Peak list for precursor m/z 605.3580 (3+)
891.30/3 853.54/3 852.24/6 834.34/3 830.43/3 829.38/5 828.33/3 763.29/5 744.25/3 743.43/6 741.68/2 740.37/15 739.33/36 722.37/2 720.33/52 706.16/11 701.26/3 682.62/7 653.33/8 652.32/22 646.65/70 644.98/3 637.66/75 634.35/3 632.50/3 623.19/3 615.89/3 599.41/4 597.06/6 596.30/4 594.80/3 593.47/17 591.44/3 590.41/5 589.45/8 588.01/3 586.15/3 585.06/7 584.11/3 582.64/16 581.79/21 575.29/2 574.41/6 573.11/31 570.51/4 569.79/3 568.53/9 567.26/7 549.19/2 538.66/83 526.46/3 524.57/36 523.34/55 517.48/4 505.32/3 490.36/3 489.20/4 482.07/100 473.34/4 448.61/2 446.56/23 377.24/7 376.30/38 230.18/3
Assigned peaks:
y1: 376.30
y2: 523.34
y3: 652.32
y4: 739.33
b3: 567.26
b6²⁺: 446.56
b7²⁺: 482.07
b8²⁺: 538.66
b9²⁺: 581.79
b10²⁺: 646.65
b11²⁺: 720.33
y3-H2O: 634.35
y4-NH3: 722.37
y1+i: 377.24
y3+i: 653.33
y4+i: 740.37
Ranked matches: {"[+229.1629]-HISPVQALSEFK[+229.1629]": "near certain, 99%"}
Modified residues: a TMT 6/10/11-plex tag on the N-terminus and a TMT 6/10/11-plex tag on K12; Formula: C78[13C]8H138N18[15N]2O22; Bonds covered: 7 of 11; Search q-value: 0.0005; Organism: Homo sapiens; Order not fixed by the main ion series: H1-S3, P4-Q6

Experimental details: The sample was taken from Homo sapiens. Recorded for this sample: run type: fraction series; material: hiPSC-derived pancreatic endocrine cells and adult pancreatic islets (mixed in TMT pool); extract: basic pH reversed-phase peptide fraction. Digestion of the proteins employed trypsin. Tandem mass spectra were obtained on Orbitrap Fusion by means of CID fragmentation. Fragment m/z values are accurate only to about 0.5.